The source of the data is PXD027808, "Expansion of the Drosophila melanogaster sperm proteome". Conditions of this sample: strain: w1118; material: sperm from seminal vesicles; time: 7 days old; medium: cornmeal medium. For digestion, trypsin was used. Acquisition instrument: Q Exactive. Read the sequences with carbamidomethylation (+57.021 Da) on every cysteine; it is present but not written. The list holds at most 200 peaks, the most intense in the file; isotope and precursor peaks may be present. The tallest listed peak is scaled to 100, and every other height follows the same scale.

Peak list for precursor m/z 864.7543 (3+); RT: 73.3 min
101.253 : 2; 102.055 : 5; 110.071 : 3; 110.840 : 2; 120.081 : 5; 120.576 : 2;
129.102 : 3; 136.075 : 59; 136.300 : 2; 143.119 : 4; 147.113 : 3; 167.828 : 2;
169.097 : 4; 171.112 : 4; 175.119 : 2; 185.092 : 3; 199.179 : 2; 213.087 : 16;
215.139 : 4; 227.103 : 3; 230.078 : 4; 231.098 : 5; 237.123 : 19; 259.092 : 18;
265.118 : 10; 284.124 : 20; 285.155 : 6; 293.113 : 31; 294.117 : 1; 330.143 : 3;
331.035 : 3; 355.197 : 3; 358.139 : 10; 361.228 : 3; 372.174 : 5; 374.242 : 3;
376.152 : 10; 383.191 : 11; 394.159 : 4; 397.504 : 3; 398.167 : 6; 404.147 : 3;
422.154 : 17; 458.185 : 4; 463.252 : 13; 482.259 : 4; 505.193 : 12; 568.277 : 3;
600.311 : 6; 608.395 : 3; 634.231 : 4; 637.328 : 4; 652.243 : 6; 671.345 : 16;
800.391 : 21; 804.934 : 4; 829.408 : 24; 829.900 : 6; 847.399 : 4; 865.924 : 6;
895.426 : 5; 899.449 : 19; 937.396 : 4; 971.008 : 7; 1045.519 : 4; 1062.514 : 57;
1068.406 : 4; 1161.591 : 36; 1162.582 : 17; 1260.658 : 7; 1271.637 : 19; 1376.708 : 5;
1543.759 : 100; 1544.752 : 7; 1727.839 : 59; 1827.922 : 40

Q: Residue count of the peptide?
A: Residues: 24.

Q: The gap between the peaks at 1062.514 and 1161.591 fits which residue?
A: The match is valine (V): gap 99.077, residue mass 99.068.

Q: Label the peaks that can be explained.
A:
m/z 147.11: y1+ +K
m/z 463.25: y5+
m/z 600.31: y6+ +H
m/z 671.35: y7+ +A
m/z 800.39: y8+ +E
m/z 899.45: y9+ +V
m/z 1062.51: y10+ +Y
m/z 1161.59: y11+ +V
m/z 1260.66: y12+ +V
m/z 1543.76: y15+ +PAD
m/z 829.41: y16++ +N
m/z 1827.92: y18+ +GL
m/z 971.01: y19++ +I
m/z 231.10: b2+ +ET
m/z 394.16: b3+ +Y
m/z 652.24: b5+ +EE
m/z 129.10: y1-H2O+
m/z 213.09: b2-H2O+
m/z 376.15: b3-H2O+
m/z 505.19: b4-H2O+
m/z 634.23: b5-H2O+
m/z 102.06: a1+
m/z 143.12: internal-IG-CO
m/z 169.10: internal-PA
m/z 171.11: internal-IG
m/z 237.12: internal-TY-CO
m/z 259.09: internal-EE
m/z 265.12: internal-TY
m/z 284.12: internal-PAD
m/z 285.16: internal-GLN
m/z 293.11: internal-YE
m/z 372.17: internal-EEI
m/z 383.19: internal-PADV
m/z 398.17: internal-NPAD
m/z 404.15: internal-YEE-H2O
m/z 422.15: internal-YEE
m/z 482.26: internal-PADVV
m/z 110.07: immonium H
m/z 136.08: immonium Y
m/z 294.12: internal-YE isotope
m/z 1544.75: y15+ isotope

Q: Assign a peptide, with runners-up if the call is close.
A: ETYEEIGLNPADVVYVEAHGTGTK
Match probability: 0.99
Lower-ranked matches: nothing close

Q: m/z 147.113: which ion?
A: m/z 147.113 is labelled y1+, which refers to the last residue (K), charge 1+.

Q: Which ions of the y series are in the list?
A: y1, y5, y6, y7, y8, y9, y10, y11, y12, y15, y16, y18 and y19.

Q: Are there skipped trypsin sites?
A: There are none.